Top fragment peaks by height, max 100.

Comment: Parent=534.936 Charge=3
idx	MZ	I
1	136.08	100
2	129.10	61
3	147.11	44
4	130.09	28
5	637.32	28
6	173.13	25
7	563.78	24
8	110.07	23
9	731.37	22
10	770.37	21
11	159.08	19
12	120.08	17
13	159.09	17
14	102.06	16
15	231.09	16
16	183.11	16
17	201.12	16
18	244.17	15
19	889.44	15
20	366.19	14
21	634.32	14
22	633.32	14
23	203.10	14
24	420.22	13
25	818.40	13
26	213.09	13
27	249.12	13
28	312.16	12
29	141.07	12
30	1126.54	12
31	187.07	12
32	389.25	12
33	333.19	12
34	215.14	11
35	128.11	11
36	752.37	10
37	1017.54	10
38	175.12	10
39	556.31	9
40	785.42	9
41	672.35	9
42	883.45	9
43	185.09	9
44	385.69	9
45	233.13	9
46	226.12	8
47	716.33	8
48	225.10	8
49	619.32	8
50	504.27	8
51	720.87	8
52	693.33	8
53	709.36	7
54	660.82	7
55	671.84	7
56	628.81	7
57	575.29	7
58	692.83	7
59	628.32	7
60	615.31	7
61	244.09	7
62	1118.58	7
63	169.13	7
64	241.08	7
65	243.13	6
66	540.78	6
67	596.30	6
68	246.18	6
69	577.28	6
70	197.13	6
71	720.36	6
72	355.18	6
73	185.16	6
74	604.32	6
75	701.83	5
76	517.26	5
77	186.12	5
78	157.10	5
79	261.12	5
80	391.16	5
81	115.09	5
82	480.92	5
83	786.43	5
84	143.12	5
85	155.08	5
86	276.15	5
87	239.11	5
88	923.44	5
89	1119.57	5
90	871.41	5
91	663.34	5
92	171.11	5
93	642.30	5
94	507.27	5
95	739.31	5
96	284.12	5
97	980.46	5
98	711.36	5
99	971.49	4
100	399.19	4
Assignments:
ion	m/z
Imm-Y	136.08
y1-H2O	129.10
y1	147.11
y1-NH3	130.09
Imm-H	110.07
y6	731.37
Imm-W	159.09
y8	889.44
y6++	366.19
y5	634.32
y3	420.22
y7	818.40
PVD internal	312.16
y2	333.19
y9	1017.54
a2	233.13
y11-H2O++	619.32
y13++ 13C	720.87
y12++	671.84
y11++	628.32
y10	1118.58
y13++	720.36
b2	261.12
y13-H2O++	711.36
SPVD internal	399.19
Sequences that fit:
- YPSHTKASPVDSWK, probability 99%
PTMs: none | Bonds covered: 12 of 13

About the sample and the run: Conditions of this sample: run type: standard. Method used for fragmentation: HCD. The sample consists of synthetic peptides.